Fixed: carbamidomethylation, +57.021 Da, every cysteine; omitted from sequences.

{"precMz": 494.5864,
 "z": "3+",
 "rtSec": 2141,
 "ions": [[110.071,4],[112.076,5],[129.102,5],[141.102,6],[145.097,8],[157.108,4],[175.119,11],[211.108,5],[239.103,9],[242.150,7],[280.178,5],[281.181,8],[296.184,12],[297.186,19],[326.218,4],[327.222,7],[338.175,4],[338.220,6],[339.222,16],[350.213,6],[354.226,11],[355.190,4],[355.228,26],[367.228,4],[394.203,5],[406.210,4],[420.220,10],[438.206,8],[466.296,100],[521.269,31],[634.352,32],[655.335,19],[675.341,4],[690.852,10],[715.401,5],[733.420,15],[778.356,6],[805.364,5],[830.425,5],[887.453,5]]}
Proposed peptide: TAGVRGEDAAEHLR
Confidence: probable, 90%
Chemical formula: C60H100N22O22
Error: -0.6 ppm
Matched intensity: 13%
Backbone bonds with an ion: 4 of 13
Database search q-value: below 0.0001
Protein match: Uncharacterized protein (Rv1048c, P96353)
Location: 353-366
Protein's organism: Mycobacterium tuberculosis
Neutral mass: 1480.737 Da
Order taken from the database: G3-E7, D8-L13
Fragment annotation: 655.335 -> y12^2 | 175.119 -> y1 | 690.852 -> y13^2 | 145.097 -> a2 | 157.108 -> y1-H2O | 110.071 -> immonium H | 406.210 -> y7^2

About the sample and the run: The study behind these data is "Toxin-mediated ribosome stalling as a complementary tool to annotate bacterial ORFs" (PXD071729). The sample material stems from Mycobacterium tuberculosis H37Rv. Digestion: trypsin. Spectrometer: Orbitrap Eclipse.